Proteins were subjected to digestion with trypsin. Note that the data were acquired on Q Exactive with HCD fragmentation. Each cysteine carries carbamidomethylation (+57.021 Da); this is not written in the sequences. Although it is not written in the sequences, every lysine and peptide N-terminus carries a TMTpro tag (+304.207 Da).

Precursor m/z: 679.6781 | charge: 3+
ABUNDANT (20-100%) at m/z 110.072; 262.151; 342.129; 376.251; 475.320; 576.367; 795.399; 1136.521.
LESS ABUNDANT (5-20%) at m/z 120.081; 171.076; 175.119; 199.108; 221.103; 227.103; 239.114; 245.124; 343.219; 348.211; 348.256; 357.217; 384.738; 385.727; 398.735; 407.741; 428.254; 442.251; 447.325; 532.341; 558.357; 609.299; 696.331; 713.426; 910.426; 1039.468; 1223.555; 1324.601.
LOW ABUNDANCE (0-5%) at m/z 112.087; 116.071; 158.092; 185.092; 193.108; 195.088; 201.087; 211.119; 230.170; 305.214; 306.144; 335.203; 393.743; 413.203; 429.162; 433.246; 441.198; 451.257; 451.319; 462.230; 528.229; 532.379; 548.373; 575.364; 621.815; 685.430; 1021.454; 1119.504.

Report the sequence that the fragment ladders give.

For precursor m/z 679.6781 and charge 3+: neutral mass 2036.012 Da.

Starting from water plus a proton (19.018), the y series reads from the C-terminus:
y1 175.119: +156.101 = R
y2 262.151: +87.032 = S
y4 462.230: +200.079 = a gap consistent with A + E
y5 609.299: +147.069 = F
y6 696.331: +87.032 = S
y7 795.399: +99.068 = V
y8 910.426: +115.027 = D
y9 1039.468: +129.042 = E
y10 1136.521: +97.053 = P
y11 1223.555: +87.034 = S
y12 1324.601: +101.046 = T
Step from the final y ion to the whole peptide (MH+): 712.42 = an open gap

b-ion series, N-terminus onward, starting at 1.007 (a proton):
b1 376.251: +375.244 = A with the terminal +304.21
b2 475.320: +99.069 = V
b3 576.367: +101.047 = T
b4 713.426: +137.059 = H

What the steps support is AVTHTSPEDVSF[200.079]SR; they leave the rest open.

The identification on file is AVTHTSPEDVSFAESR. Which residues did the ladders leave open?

200.079 = AE (calculated 200.080)
Its calculated mass is 2036.014 Da, and the precursor gives 2036.012.

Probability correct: 0.99
Assignments: 175.119: y1 | 262.151: y2 | 462.230: y4 | 609.299: y5 | 696.331: y6 | 795.399: y7 | 910.426: y8 | 1039.468: y9 | 1136.521: y10 | 1223.555: y11 | 1324.601: y12 | 376.251: b1 | 475.320: b2 | 576.367: b3 | 713.426: b4 | 357.217: b4++ | 407.741: b5++ | 451.257: b6++ | 621.815: b9++ | 158.092: y1-NH3 | 245.124: y2-NH3 | 1021.454: y9-H2O | 1119.504: y10-NH3 | 558.357: b3-H2O | 348.211: b4-H2O++ | 398.735: b5-H2O++ | 442.251: b6-H2O++ | 348.256: a1 | 447.325: a2 | 548.373: a3 | 685.430: a4 | 185.092: int. SP | 199.108: int. PE-CO | 201.087: int. AE | 211.119: int. TH-CO | 221.103: int. TH-H2O | 227.103: int. PE | 239.114: int. TH | 306.144: int. SFA | 342.129: int. PED | 429.162: int. SPED | 441.198: int. PEDV | 528.229: int. PEDVS | 110.072: immonium H | 112.087: immonium R-NH3 | 120.081: immonium F | 305.214: whole tag